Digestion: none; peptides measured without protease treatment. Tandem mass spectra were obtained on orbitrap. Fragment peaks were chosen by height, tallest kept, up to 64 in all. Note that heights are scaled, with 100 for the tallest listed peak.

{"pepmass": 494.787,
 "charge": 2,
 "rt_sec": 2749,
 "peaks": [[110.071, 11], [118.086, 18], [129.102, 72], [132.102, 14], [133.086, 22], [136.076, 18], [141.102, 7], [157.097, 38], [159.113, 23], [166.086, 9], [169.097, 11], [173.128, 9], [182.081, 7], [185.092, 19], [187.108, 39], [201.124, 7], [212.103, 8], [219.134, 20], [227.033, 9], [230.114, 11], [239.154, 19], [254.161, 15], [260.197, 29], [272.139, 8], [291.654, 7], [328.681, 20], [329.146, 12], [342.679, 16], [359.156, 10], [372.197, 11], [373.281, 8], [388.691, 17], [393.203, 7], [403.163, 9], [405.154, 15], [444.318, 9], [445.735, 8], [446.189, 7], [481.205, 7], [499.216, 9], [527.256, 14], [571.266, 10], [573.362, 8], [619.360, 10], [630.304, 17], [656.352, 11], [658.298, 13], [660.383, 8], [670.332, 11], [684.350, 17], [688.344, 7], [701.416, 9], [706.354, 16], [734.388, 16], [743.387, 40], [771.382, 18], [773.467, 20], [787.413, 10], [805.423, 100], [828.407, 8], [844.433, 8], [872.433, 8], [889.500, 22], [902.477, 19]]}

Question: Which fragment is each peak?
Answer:
132.102: y(1) +L
260.197: y(2) +K
373.281: y(3) +L
444.318: y(4) +A
573.362: y(5) +E
701.416: y(6) +Q
889.500: y(8) +ST
187.108: b(2) +VS
169.097: b(2)-18
159.113: a(2)

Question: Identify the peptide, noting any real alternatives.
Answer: VSTQEALKL (confidence 0.99)
Probable co-eluting peptide: SPADRMLTV [z=2] - y(1) 118.086, b(2) 185.092, y(2) 219.134, b(5) 527.256, y(5) 619.360, b(6) 658.298, y(6) 734.388, b(7) 771.382, y(7) 805.423, b(8) 872.433, y(8) 902.477